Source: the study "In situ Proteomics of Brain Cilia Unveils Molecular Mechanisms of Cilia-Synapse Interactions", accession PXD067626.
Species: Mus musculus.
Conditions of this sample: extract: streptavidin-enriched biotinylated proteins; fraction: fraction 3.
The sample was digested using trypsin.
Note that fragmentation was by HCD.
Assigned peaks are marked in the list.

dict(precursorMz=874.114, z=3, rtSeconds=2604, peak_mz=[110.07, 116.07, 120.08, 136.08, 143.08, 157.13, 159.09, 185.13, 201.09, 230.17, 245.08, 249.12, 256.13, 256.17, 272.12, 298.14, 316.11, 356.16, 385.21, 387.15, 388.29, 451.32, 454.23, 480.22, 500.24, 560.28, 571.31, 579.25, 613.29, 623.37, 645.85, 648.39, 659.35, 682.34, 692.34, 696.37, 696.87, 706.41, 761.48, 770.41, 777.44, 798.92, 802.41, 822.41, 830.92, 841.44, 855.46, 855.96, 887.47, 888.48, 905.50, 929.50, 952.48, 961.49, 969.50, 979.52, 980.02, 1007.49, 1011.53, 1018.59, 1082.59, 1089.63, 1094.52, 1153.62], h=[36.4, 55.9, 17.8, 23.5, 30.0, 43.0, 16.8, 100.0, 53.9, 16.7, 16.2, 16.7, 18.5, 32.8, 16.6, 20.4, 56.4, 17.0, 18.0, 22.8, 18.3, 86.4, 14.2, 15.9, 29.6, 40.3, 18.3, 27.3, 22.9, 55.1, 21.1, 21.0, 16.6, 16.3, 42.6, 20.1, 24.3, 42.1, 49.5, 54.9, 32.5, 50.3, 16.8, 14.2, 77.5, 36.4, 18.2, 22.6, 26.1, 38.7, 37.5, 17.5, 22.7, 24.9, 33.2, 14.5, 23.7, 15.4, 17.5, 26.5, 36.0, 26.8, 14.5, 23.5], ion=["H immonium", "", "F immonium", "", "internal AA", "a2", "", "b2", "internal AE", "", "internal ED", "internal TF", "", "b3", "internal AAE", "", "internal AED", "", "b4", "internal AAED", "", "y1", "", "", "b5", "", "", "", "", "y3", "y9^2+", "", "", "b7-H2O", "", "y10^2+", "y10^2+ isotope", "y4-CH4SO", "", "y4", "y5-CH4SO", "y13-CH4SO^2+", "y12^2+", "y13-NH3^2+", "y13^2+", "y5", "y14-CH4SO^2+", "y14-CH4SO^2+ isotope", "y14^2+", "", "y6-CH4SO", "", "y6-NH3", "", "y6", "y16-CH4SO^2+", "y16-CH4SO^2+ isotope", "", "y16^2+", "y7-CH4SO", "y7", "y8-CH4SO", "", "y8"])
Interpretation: LAAEDVTFIGPDTHAIQAM[+15.9949]GDK[+304.2071] [near certain]
Modified residues: oxidation on M19 and a TMTpro tag on K22
Chemical formula: C108[13C]7H183N27[15N]2O38S
Monoisotopic mass: 2619.3175 Da
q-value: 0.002
Source protein: Propionyl-CoA carboxylase alpha chain, mitochondrial (Pcca, Q91ZA3)
Location: 152-173
Species: Mus musculus